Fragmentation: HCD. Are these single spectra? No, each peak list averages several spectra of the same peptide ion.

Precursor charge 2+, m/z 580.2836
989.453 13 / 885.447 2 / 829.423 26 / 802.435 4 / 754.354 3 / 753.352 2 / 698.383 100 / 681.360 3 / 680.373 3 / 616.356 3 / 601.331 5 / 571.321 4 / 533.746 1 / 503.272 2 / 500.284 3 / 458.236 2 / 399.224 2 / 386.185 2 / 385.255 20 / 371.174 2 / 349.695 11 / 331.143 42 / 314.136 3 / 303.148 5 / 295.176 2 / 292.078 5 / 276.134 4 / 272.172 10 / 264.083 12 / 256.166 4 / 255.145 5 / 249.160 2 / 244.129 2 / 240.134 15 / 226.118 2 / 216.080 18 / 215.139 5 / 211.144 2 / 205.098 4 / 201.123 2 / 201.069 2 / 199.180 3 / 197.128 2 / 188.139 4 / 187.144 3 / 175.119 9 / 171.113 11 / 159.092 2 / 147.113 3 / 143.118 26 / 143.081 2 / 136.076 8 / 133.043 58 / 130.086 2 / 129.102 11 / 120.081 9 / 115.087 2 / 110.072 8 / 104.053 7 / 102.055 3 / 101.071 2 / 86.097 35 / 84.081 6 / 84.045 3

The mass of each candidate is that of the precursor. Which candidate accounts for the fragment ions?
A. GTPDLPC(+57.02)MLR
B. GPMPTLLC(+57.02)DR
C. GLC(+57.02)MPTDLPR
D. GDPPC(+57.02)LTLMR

C - GLC(+57.02)MPTDLPR. Matched b and y ions stand at 1 for A, 1 for B, 11 for C and 1 for D.

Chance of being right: 0.99
Assignments: 86.097 (imm L/I) | 104.053 (imm M) | 133.043 (imm C(cam)) | 143.118 (a2) | 171.113 (b2) | 175.119 (y1) | 211.144 (int. LP) | 255.145 (y2-NH3) | 264.083 (int. C(+57.02)M-CO) | 272.172 (y2) | 292.078 (int. C(+57.02)M) | 303.148 (a3) | 314.136 (int. PTD) | 331.143 (b3) | 349.695 (y6^2+) | 385.255 (y3) | 500.284 (y4) | 601.331 (y5) | 680.373 (y6-H2O) | 681.360 (y6-NH3) | 698.383 (y6) | 829.423 (y7) | 989.453 (y8)